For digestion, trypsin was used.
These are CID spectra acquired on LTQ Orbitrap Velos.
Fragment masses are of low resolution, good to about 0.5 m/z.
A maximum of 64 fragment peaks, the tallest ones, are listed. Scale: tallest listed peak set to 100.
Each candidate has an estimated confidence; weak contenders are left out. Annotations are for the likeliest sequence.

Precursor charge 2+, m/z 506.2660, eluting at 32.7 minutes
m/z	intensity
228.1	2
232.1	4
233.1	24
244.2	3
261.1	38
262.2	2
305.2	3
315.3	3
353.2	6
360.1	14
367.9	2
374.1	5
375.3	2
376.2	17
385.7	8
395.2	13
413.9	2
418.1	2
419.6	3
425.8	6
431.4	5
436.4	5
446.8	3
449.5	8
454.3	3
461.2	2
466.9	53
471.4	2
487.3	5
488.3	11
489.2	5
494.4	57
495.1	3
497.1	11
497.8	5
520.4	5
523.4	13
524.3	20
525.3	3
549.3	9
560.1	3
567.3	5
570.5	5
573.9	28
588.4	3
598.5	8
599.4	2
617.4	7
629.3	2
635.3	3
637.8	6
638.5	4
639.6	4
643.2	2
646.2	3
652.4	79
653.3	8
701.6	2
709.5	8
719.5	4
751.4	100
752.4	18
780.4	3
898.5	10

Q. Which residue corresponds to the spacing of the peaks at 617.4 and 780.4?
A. Difference 163.0, in line with tyrosine (Y) (residue mass 163.1).

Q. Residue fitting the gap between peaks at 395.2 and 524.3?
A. It works out to 129.1, which fits glutamate (E) (residue mass 129.0).

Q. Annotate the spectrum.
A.
  232.1 y2 +GR
  395.2 y3 +Y
  524.3 y4 +E
  652.4 y5 +Q
  751.4 y6 +V
  376.2 y6(2+)
  898.5 y7 +F
  261.1 b2 +IF
  360.1 b3 +V
  488.3 b4 +Q
  617.4 b5 +E
  780.4 b6 +Y
  635.3 y5-17
  471.4 b4-17
  233.1 a2
  497.1 precursor-18(2+)
  525.3 y4+i
  653.3 y5+i
  752.4 y6+i

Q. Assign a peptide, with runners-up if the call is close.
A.
1. IFVQEYGR	99%

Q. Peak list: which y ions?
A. y2, y3, y4, y5, y6 and y7.

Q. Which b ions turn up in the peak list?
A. b2, b3, b4, b5 and b6.

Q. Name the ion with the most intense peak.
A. It is y6 at m/z 751.4: the last 6 residues (VQEYGR), charge 1+.